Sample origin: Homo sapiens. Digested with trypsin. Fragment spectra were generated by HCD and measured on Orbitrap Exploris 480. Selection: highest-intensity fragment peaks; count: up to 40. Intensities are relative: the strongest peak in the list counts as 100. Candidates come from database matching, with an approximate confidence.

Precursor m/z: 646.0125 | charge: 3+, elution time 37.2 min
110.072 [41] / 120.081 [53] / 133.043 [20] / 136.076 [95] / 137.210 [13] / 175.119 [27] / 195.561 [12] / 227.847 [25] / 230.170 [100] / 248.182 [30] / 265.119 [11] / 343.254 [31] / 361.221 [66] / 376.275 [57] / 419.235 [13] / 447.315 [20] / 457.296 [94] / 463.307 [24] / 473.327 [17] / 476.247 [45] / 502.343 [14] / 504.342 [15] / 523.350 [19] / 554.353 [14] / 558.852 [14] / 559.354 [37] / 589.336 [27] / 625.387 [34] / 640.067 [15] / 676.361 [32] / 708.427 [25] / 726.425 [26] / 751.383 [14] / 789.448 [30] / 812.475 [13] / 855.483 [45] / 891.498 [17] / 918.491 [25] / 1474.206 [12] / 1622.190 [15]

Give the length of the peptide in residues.
A total of 15 residues.

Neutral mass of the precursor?
Result 1935.016 Da; calc: (m/z − 1.00728) × 3.

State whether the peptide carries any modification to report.
Yes. Reportable: a TMT 6/10/11-plex tag on the N-terminus and deamidation on N12.

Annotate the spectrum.
175.119 [y1]; 361.221 [y3]; 476.247 [y4]; 589.336 [y5]; 676.361 [y6]; 789.448 [y7]; 918.491 [y8]; 343.254 [b1]; 457.296 [b2]; 554.353 [b3]; 625.387 [b4]; 726.425 [b5]; 855.483 [b6]; 708.427 [b5-H2O]; 136.076 [Imm-Y]; 230.170 [intact tag]

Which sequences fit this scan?
[TMT6plex]-LNPATEYEISLN[Deamidated]SVR, 0.99

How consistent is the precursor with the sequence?
Since the calculated m/z is 646.0123, the error works out to +0.2 ppm.

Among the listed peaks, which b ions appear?
b1, b2, b3, b4, b5 and b6.